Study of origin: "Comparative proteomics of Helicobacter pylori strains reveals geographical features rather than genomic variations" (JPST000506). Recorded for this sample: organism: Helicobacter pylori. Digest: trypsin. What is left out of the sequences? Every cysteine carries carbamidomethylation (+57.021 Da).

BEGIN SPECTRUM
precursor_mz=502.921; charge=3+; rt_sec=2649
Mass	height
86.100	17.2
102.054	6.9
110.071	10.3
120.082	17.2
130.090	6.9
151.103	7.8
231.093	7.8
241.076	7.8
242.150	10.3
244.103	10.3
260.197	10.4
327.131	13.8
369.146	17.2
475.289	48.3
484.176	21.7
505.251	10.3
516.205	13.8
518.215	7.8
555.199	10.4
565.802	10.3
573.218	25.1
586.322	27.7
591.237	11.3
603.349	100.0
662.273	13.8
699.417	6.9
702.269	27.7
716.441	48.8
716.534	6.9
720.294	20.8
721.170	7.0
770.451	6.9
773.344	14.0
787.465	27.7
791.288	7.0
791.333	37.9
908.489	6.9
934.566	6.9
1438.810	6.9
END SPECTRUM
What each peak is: 260.197 [y2] | 475.289 [y4] | 603.349 [y5] | 716.441 [y6] | 787.465 [y7] | 573.218 [b5] | 720.294 [b6] | 791.333 [b7] | 586.322 [y5-17] | 699.417 [y6-17] | 770.451 [y7-17] | 369.146 [b3-18] | 484.176 [b4-18] | 555.199 [b5-18] | 702.269 [b6-18] | 102.054 [a1] | 231.093 [a2] | 242.150 [internal LQ] | 120.082 [Imm-F]
Top hit: EEQDAFALQSQLK (almost certain, 99%)
Elemental formula: C65H103N17O24 | Calculated monoisotopic mass: 1505.7362 Da | Share of listed intensity explained: 71% | Bonds covered: 6 of 12 | Precursor neutral mass: 1505.741 Da | Residues whose order the peaks leave open: E1-A5, S10-Q11, L12-K13